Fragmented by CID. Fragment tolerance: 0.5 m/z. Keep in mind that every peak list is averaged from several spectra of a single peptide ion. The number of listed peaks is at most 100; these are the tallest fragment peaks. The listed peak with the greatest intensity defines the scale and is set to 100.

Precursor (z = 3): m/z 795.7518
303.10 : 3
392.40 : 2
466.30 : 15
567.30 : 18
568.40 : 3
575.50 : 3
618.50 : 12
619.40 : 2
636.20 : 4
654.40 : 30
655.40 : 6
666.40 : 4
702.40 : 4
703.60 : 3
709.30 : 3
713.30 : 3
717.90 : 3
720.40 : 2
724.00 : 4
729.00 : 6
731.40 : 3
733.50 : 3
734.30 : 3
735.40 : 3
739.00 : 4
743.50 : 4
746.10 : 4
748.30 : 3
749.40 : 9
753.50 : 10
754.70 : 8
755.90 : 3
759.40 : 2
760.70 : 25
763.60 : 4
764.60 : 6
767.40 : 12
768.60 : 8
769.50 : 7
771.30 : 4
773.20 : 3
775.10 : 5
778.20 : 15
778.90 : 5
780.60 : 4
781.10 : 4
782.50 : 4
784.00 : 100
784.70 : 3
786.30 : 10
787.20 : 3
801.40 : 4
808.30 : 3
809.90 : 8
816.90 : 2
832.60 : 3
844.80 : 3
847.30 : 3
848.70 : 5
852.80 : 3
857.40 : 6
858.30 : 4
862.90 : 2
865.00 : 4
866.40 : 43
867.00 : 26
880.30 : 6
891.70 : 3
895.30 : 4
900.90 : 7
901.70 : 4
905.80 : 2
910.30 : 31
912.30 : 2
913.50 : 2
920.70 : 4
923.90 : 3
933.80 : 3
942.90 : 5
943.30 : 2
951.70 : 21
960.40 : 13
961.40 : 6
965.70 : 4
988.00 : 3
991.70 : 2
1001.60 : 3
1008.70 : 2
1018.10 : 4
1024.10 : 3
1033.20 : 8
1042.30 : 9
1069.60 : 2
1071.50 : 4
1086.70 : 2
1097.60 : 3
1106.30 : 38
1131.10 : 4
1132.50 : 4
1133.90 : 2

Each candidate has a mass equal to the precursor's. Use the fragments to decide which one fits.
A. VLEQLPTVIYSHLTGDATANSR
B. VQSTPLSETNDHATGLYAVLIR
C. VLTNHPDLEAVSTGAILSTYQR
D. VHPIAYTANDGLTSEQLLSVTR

Candidate C. Matched fragment ions of the b and y series: 8 for A, 8 for B, 19 for C and 9 for D.

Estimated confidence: 99%
Marked peaks: b17++ = 866.40, b21++ = 1106.30, b18++ = 910.30, y5+ = 654.40, y8+ or b19-H2O++ = 951.70, y4+ = 567.30, y3+ = 466.30, b19++ = 960.40, y6+ = 767.40, b15++ = 753.50, b20++ = 1042.30, y6-H2O+ or a7+ = 749.40, b16++ = 809.90, b20-H2O++ = 1033.20, y6+ iso1 = 768.60, y5+ iso1 = 655.40, b9-H2O+ = 1001.60, y4+ iso1 = 568.40, b7-H2O+ = 759.40